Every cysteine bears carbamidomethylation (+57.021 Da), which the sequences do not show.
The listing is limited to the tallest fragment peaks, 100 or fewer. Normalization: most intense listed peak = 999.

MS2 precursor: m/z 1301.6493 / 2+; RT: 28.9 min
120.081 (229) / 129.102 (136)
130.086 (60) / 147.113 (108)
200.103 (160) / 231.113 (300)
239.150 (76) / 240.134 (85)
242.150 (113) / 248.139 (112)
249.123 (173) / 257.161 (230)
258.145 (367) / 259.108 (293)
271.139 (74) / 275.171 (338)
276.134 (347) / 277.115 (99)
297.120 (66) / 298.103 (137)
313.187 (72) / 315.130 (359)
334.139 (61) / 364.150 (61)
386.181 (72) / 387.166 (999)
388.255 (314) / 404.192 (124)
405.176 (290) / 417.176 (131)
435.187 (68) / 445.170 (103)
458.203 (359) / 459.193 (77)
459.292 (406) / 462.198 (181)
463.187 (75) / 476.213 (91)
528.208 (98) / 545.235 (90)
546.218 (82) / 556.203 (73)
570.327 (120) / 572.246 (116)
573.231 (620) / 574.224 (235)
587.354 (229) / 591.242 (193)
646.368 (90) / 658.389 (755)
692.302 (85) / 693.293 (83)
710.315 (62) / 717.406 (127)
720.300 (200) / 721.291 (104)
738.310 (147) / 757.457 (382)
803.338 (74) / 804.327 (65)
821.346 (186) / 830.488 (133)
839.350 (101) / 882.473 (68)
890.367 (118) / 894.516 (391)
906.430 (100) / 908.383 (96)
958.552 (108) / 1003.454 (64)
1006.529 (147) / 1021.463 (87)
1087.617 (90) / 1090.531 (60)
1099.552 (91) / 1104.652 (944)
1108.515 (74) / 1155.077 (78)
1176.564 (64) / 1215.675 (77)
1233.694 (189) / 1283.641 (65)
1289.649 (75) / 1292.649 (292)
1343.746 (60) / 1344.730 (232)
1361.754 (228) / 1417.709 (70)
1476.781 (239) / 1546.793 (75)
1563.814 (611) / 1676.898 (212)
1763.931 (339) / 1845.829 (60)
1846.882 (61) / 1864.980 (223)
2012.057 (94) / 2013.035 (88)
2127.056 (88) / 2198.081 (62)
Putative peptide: Q[+0.9840]FQADFTSLSDQEPLHVAQALQK
Match confidence: 98%
Competing matches: none
Formula: C115H176N30O39; Organism: Homo sapiens; Order not fixed by the main ion series: Q1-F2, P14-L15
Fragment ions:
mz,ion
387.17,b3-H2O
1104.65,y10
658.39,y6
573.23,b5-H2O
1563.81,y14
459.29,y4
894.52,y8
757.46,y7
258.15,y2-NH3
315.13,QAD internal
458.20,b4-H2O
276.13,FQ internal
1763.93,y16
275.17,y2
388.26,y3
259.11,b2-H2O
1292.65,parent-H2O²⁺
405.18,b3
1476.78,y13
1344.73,y12-NH3
257.16,y2-H2O
120.08,Imm-F
587.35,y5
1361.75,y12
1864.98,y17
1676.90,y15
720.30,b6-H2O
591.24,b5
1233.69,y11
821.35,b7-H2O
462.20,FQAD internal
249.12,a2
200.10,QA internal
1006.53,y18²⁺
738.31,b6
129.10,y1-H2O
570.33,y5-NH3
242.15,LQ internal
248.14,FQ-CO internal
147.11,y1
839.35,b7
277.12,b2
908.38,b8-H2O
2012.06,y18
1099.55,y20²⁺
476.21,b4
646.37,PLHVAQ internal
1087.62,y10-NH3
2127.06,y19
1021.46,b9-H2O
1155.08,y21-NH3²⁺
459.19,b4-NH3
1215.68,y11-H2O
1546.79,y14-NH3
271.14,AQA internal
313.19,QAL internal
435.19,ADFT internal
882.47,y16²⁺
710.32,a6
334.14,ADF internal
364.15,DFT internal
1343.75,y12-H2O
130.09,y1-NH3
1845.83,b16

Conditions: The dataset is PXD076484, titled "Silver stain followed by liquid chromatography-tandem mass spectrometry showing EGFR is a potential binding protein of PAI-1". The sample material stems from Homo sapiens. Sample details: strain: Panc-1; material: pancreatic ductal adenocarcinoma cells; treatment: pull-down with bait Flag-PAI-1; extract: anti-Flag immunoprecipitate. Enzymatic digestion was performed using trypsin. Recorded with HCD fragmentation (instrument: Q Exactive Plus).